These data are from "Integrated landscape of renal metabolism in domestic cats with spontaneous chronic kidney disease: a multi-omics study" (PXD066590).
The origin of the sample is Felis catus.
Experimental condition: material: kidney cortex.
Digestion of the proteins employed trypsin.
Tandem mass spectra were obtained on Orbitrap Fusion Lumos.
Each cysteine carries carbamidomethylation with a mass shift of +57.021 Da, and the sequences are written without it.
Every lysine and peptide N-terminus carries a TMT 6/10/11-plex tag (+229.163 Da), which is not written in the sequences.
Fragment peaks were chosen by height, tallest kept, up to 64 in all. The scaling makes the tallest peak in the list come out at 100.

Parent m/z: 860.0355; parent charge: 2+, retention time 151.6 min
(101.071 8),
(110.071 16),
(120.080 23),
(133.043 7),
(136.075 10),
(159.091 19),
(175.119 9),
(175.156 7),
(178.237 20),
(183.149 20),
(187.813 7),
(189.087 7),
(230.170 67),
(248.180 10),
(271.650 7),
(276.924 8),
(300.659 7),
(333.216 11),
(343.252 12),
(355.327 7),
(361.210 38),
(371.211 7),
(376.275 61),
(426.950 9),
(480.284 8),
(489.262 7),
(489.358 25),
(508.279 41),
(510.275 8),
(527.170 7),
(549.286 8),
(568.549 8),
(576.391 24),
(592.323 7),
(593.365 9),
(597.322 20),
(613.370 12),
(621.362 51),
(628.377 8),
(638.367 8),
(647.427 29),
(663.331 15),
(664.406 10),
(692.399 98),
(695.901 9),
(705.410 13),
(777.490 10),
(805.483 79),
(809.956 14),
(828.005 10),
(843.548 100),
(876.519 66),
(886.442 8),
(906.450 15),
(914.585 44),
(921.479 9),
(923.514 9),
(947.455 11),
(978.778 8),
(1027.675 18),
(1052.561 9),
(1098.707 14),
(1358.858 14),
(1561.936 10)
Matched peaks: 120.080 [imm. F], 230.170 [tag ion], 333.216 [a1], 361.210 [b1], 376.275 [y1], 480.284 [a2], 489.358 [y2], 508.279 [b2], 576.391 [y3], 593.365 [a3], 621.362 [b3], 647.427 [y4], 664.406 [a4], 692.399 [b4], 777.490 [a5], 805.483 [b5], 843.548 [y6], 876.519 [b6], 914.585 [y7], 1027.675 [y8], 1098.707 [y9], 1358.858 [y11]
Peptide matches:
- MFLALAPVASIK (confidence 0.99)
PTMs: only the fixed ones; Calculated mass: 1718.0570 Da; Intensity explained: 66%; Cleavages seen: 10 of 11; Protein match: Lipase A, lysosomal acid type (LIPA, A0ABI7WC50); Location: 322-333; Organism: Felis catus; Neutral mass: 1718.056 Da